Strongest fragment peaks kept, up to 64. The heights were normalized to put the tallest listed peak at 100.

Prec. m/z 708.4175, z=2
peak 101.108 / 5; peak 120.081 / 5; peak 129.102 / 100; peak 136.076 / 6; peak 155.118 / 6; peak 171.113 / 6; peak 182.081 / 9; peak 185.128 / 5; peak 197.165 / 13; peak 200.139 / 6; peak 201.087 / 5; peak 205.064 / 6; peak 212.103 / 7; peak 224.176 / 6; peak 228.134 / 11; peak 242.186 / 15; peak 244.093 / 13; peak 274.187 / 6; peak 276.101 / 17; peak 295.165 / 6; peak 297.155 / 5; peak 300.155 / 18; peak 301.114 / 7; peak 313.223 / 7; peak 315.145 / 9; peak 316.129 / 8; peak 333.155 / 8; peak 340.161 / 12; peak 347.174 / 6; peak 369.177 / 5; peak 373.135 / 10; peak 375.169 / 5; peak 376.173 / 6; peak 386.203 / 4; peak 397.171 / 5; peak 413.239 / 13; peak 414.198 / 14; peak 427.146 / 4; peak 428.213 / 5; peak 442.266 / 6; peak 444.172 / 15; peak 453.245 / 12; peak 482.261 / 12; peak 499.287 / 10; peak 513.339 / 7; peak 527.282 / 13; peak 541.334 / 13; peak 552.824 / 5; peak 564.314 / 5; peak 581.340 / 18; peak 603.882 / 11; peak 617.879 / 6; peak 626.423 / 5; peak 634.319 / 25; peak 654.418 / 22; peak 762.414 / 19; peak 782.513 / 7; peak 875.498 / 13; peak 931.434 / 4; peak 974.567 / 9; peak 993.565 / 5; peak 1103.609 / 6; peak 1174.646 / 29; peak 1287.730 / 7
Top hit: KIAEVIKPNQLY
Chance of being right: 99%
PTMs: none
Mass error: +1.4 ppm
Cleavages seen: 9 of 11
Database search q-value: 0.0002
Species: Legionella pneumophila
Peptide ends: one end was not made by the enzyme
Order not fixed by the main ion series: P8-Q10
Assignments:
1174.65,y10
634.32,y5
654.42,b6
762.41,y6
300.16,internal AEV
242.19,b2
413.24,internal IAEV
875.50,y7
541.33,b5
453.25,internal PNQL
340.16,internal PNQ
974.57,y8
182.08,y1
782.51,b7
513.34,a5
313.22,b3
1287.73,y11
1103.61,y9
136.08,imm. Y
224.18,b2-H2O
442.27,b4
295.17,y2
617.88,b11(2+)
101.11,a1
626.42,a6
552.82,b10-NH3(2+)

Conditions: Organism of origin: Legionella pneumophila. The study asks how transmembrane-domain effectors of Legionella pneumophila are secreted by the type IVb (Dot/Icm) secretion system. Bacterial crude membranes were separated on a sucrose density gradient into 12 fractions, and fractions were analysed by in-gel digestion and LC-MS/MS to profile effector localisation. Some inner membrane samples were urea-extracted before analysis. Digest: trypsin. Instrument = Q Exactive; fragmentation = HCD.